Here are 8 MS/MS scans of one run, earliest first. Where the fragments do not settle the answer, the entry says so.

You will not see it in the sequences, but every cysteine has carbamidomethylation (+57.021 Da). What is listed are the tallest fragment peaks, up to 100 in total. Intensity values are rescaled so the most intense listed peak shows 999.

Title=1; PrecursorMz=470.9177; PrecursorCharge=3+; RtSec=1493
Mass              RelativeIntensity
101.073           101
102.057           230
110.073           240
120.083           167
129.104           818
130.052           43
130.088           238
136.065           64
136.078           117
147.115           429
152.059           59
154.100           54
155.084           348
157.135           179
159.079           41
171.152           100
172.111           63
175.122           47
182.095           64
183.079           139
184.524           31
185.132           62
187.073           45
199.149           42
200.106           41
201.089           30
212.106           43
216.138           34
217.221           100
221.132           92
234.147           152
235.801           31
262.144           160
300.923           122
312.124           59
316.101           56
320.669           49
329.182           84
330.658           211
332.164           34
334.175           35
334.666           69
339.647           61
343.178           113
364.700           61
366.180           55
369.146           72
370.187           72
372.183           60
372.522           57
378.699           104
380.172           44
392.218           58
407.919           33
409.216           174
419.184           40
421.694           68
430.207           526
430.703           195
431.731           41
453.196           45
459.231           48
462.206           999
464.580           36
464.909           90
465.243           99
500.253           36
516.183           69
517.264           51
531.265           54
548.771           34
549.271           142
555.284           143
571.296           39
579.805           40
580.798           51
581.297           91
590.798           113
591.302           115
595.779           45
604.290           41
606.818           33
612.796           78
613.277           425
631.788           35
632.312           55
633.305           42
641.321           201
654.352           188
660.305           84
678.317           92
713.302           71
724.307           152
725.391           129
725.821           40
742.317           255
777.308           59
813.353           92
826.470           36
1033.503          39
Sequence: KTFGNHAVYSASK selected as M+1, probability 99%
Protein: Oxidoreductase (CKN69_03335, A0A7Z8G695)
Protein's organism: Carnobacterium divergens
Fragment matches: [(110.073, "imm H"), (120.083, "imm F"), (129.104, "y1-H2O"), (130.088, "y1-NH3"), (136.078, "imm Y"), (147.115, "y1"), (216.138, "y2-H2O"), (234.147, "y2"), (334.175, "b6-H2O++"), (334.666, "b6-NH3++"), (343.178, "b6++"), (370.187, "b7-NH3++"), (378.699, "b7++"), (380.172, "int(GNHA)"), (392.218, "y4"), (431.731, "y8++"), (464.580, "p-H2O+++"), (464.909, "p-NH3+++"), (465.243, "p-NH3+++ isotope"), (517.264, "y10++"), (531.265, "b5-NH3"), (555.284, "y5"), (590.798, "y11++"), (591.302, "y11++ isotope"), (632.312, "b12++"), (641.321, "y12++"), (654.352, "y6"), (725.391, "y7")]

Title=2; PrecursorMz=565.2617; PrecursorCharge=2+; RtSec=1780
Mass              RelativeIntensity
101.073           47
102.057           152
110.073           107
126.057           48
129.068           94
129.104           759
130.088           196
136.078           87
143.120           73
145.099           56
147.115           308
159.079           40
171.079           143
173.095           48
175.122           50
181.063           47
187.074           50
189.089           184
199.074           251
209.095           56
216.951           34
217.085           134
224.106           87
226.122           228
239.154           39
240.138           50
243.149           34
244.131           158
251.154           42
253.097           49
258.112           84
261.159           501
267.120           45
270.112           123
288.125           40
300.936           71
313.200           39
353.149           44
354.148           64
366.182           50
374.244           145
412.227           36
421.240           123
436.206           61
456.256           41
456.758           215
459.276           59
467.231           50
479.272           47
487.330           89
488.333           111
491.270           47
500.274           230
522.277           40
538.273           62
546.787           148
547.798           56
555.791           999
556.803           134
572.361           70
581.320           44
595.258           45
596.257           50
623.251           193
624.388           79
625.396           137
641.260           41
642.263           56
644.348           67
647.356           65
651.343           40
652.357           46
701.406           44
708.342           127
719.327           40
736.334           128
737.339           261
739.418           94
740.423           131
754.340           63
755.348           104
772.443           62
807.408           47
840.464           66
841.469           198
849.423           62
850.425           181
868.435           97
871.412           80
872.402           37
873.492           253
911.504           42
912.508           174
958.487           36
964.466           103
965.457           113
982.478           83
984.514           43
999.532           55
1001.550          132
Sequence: AGEYGEM(ox)SIR selected as M+1, probability 60%
Fragment matches: [(101.073, "a2"), (102.057, "imm E"), (129.068, "b2"), (136.078, "imm Y"), (175.122, "y1"), (258.112, "b3"), (436.206, "y7++"), (522.277, "y4"), (644.348, "y6-CH4SO"), (708.342, "y6"), (807.408, "y7-CH4SO"), (871.412, "y7")]

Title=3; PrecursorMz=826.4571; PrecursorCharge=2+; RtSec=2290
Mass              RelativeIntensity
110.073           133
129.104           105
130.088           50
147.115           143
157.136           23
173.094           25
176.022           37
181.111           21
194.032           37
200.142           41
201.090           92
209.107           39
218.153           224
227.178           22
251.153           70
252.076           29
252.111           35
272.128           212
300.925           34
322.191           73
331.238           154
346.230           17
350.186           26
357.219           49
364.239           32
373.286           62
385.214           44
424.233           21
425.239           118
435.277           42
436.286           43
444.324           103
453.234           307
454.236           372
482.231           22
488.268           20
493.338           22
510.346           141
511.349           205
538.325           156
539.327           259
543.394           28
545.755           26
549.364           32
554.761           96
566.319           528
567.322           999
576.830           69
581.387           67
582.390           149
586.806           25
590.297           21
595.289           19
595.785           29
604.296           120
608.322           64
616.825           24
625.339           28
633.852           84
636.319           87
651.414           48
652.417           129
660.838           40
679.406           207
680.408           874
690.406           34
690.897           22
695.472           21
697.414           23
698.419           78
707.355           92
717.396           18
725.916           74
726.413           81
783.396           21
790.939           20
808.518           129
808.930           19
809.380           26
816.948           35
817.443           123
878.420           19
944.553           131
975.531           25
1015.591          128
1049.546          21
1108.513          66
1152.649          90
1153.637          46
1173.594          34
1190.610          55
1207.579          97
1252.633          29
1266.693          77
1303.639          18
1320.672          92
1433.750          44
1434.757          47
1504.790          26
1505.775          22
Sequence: AEAINHAGNTEVLLAK selected as M+1, probability 99%
Fragment matches: [(110.073, "imm H"), (129.104, "y1-H2O"), (130.088, "y1-NH3"), (147.115, "y1"), (173.094, "a2"), (200.142, "y2-H2O"), (201.090, "b2"), (218.153, "y2"), (272.128, "b3"), (331.238, "y3"), (357.219, "a4"), (385.214, "b4"), (444.324, "y4"), (482.231, "b5-NH3"), (543.394, "y5"), (545.755, "b11-H2O++"), (554.761, "b11++"), (576.830, "y11++"), (595.289, "b12-H2O++"), (595.785, "b12-NH3++"), (604.296, "b12++"), (608.322, "a6"), (625.339, "y12-NH3++"), (633.852, "y12++"), (636.319, "b6"), (660.838, "b13++"), (707.355, "b7"), (717.396, "y14-NH3++"), (725.916, "y14++"), (726.413, "y14++ isotope"), (816.948, "p-H2O++"), (817.443, "p-NH3++"), (878.420, "b9"), (944.553, "y9"), (1015.591, "y10"), (1108.513, "b11"), (1152.649, "y11"), (1207.579, "b12"), (1266.693, "y12"), (1303.639, "b13-NH3"), (1320.672, "b13"), (1433.750, "b14"), (1434.757, "b14 isotope"), (1504.790, "b15")]

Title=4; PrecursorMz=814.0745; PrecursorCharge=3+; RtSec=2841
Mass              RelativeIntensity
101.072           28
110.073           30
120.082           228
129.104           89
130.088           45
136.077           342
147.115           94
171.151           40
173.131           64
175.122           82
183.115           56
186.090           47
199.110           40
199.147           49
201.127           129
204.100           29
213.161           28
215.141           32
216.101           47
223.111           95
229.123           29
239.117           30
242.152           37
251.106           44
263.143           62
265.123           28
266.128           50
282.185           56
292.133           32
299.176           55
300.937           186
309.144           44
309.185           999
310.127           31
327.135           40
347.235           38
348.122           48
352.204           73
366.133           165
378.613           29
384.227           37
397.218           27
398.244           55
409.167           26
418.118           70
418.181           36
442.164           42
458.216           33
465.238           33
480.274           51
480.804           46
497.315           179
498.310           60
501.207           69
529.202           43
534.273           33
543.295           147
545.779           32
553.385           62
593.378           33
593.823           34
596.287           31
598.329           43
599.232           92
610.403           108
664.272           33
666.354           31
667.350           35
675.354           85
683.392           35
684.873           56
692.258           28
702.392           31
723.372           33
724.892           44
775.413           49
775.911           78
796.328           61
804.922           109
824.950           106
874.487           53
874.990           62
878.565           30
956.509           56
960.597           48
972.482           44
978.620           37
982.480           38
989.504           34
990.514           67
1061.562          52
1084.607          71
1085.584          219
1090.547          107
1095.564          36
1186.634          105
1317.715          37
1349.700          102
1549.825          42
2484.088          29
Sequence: YSDYYVVTVYTPNSQNELKR selected as M+1, probability 99%
Fragment matches: [(101.072, "imm Q"), (136.077, "imm Y"), (175.122, "y1"), (223.111, "a2"), (251.106, "b2"), (348.122, "b3-H2O"), (366.133, "b3"), (442.164, "int(DYY)"), (465.238, "int(TVYT)"), (501.207, "a4"), (529.202, "b4"), (543.295, "y9++"), (593.823, "y10++"), (666.354, "y11-H2O++"), (675.354, "y11++"), (724.892, "y12++"), (775.413, "y13++"), (775.911, "y13++ isotope"), (824.950, "y14++"), (874.487, "y7"), (1085.584, "y9"), (1186.634, "y10"), (1349.700, "y11"), (1549.825, "y13")]

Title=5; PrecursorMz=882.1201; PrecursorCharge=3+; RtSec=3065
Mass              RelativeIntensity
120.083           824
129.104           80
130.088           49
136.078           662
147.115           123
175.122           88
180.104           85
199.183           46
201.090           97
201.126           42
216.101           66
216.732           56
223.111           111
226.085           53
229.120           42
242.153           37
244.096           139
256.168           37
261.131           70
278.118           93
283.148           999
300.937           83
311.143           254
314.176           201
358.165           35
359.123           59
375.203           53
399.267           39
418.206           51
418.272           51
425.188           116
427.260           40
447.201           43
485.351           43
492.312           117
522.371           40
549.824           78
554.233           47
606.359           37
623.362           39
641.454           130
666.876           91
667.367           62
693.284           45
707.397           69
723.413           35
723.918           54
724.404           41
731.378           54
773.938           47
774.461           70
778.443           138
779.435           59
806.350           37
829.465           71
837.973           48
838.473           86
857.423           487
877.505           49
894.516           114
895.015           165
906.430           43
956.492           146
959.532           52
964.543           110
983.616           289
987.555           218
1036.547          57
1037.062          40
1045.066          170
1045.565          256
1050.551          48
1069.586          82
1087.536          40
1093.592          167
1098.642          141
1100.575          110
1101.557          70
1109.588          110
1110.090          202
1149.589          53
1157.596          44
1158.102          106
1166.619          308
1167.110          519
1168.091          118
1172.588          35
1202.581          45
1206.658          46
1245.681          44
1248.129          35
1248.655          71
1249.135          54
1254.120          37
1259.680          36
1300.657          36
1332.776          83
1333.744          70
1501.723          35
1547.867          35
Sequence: FYNEDGELQTLSFN(deam)GGLDRPLKK selected as M+2, probability 70%
Fragment matches: [(120.083, "imm F"), (129.104, "y1-H2O"), (130.088, "y1-NH3"), (136.078, "imm Y"), (147.115, "y1"), (201.126, "int(LS)"), (216.101, "int(NE-CO)"), (226.085, "int(NE-H2O)"), (229.120, "int(LD)"), (242.153, "int(LQ)"), (244.096, "int(NE)"), (278.118, "int(YN)"), (283.148, "a2"), (311.143, "b2"), (359.123, "int(NED)"), (425.188, "b3"), (485.351, "y4"), (492.312, "y9++"), (549.824, "y10++"), (554.233, "b4"), (623.362, "y11++"), (641.454, "y5"), (666.876, "y12++"), (723.413, "y13++"), (723.918, "y13++ isotope"), (773.938, "y14++"), (829.465, "y15-NH3++"), (837.973, "y15++"), (838.473, "y15++ isotope"), (894.516, "y16++"), (895.015, "y16++ isotope"), (983.616, "y9"), (987.555, "y18++"), (1036.547, "y19-NH3++"), (1045.066, "y19++"), (1045.565, "y19++ isotope"), (1098.642, "y10"), (1100.575, "y20-H2O++"), (1109.588, "y20++"), (1110.090, "y20++ isotope"), (1157.596, "y21-H2O++"), (1158.102, "y21-NH3++"), (1166.619, "y21++"), (1248.129, "y22++")]

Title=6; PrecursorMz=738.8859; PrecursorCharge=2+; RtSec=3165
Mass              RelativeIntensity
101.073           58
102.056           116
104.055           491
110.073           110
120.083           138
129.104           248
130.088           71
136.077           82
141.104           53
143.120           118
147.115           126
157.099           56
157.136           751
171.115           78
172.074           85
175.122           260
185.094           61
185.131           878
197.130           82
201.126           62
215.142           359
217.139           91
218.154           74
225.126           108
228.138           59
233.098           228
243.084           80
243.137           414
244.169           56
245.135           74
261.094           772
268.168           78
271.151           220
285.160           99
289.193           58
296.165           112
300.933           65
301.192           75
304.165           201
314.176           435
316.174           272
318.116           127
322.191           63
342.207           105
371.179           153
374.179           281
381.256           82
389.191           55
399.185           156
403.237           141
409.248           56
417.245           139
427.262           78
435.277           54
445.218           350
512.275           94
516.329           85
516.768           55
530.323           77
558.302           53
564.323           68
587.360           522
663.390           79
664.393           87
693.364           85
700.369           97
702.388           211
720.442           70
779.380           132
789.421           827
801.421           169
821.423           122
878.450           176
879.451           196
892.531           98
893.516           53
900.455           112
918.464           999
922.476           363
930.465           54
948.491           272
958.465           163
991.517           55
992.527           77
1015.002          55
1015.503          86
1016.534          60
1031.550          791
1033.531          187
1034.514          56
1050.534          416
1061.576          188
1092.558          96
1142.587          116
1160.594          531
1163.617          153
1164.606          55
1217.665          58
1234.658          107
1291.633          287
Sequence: ALMELESDGLIER selected as M+1, probability 99%
Fragment matches: [(102.056, "imm E"), (104.055, "imm M"), (143.120, "int(GL-CO)"), (157.136, "a2"), (171.115, "int(GL)"), (175.122, "y1"), (185.131, "b2"), (215.142, "int(EL-CO)"), (217.139, "int(LM-CO)"), (225.126, "int(EL-H2O)"), (233.098, "int(ME-CO)"), (243.084, "int(ME-H2O)"), (243.137, "int(EL)"), (245.135, "int(LM)"), (261.094, "int(ME)"), (304.165, "y2"), (316.174, "b3"), (374.179, "int(LME)"), (445.218, "b4"), (558.302, "b5"), (587.360, "y5"), (702.388, "y6"), (789.421, "y7"), (900.455, "y8-H2O"), (918.464, "y8"), (1031.550, "y9"), (1142.587, "y10-H2O"), (1160.594, "y10"), (1291.633, "y11")]

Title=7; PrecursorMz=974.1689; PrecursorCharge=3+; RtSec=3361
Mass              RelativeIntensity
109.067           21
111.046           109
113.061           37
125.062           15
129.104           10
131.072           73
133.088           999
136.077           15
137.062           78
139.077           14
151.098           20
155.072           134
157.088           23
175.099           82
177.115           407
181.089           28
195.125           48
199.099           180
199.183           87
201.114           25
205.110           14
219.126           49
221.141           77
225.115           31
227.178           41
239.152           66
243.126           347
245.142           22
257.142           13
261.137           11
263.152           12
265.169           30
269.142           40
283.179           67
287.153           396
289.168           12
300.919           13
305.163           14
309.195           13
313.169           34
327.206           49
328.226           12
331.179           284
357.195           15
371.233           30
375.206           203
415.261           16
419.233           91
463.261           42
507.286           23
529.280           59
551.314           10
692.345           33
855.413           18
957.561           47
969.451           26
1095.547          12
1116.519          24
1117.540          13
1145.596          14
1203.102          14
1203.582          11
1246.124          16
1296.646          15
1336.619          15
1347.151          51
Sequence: LITTSDVSRPGLELTGYFNYYPQER selected as M+1, probability 90%
Protein: HPr kinase/phosphorylase (hprK, A0AAW8RBD6)
Protein's organism: Carnobacterium divergens
Fragment matches: [(136.077, "imm Y"), (199.183, "a2"), (227.178, "b2"), (328.226, "b3"), (529.280, "y4"), (692.345, "y5"), (855.413, "y6"), (969.451, "y7"), (1095.547, "y18++"), (1116.519, "y8"), (1246.124, "y21++"), (1296.646, "y22++"), (1336.619, "y10"), (1347.151, "y23++")]

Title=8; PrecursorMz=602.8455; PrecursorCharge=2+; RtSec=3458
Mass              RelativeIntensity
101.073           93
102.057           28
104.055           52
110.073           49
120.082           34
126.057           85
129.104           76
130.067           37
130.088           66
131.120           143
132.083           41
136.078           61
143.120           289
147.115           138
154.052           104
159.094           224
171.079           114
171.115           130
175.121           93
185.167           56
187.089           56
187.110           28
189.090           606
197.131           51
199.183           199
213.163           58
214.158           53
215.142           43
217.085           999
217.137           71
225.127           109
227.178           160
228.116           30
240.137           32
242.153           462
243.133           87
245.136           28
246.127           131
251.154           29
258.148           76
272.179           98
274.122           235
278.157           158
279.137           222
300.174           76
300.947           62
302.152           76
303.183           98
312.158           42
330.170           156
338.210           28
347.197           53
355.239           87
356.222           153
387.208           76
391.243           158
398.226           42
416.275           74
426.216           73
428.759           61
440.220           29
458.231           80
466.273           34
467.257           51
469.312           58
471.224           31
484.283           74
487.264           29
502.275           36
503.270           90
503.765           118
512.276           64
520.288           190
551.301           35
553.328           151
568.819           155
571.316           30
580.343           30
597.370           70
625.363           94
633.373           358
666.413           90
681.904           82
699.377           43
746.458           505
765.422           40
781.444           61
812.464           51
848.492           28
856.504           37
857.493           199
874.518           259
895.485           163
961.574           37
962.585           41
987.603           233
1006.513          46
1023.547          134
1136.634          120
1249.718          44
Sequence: SELQIIELMK selected as M+1, probability 99%
Protein: Uncharacterized protein (CKN69_13170, A0A2R8A294)
Protein's organism: Carnobacterium divergens
Fragment matches: [(101.073, "imm Q"), (102.057, "imm E"), (104.055, "imm M"), (129.104, "y1-H2O"), (130.088, "y1-NH3"), (147.115, "y1"), (189.090, "a2"), (217.085, "b2"), (278.157, "y2"), (312.158, "b3-H2O"), (330.170, "b3"), (338.210, "int(IIE-H2O)"), (355.239, "int(LQI)"), (356.222, "int(IIE)"), (391.243, "y3"), (428.759, "y7-H2O++"), (440.220, "b4-H2O"), (458.231, "b4"), (469.312, "int(IIEL)"), (484.283, "int(ELQI)"), (487.264, "int(IELM)"), (502.275, "y4-H2O"), (520.288, "y4"), (571.316, "b5"), (633.373, "y5"), (746.458, "y6"), (856.504, "y7-H2O"), (857.493, "y7-NH3"), (874.518, "y7"), (987.603, "y8")]

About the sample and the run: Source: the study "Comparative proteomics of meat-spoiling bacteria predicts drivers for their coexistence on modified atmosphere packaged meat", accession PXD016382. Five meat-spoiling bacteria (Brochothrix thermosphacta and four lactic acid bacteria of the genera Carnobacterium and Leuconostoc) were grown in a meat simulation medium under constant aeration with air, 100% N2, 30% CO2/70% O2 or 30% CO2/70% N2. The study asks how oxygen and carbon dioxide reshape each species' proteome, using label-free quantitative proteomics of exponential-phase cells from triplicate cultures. The sample: material: bacterial cells; medium: meat simulation medium; time: exponential growth phase. Proteins were digested with trypsin. These are HCD spectra acquired on Q Exactive HF-X.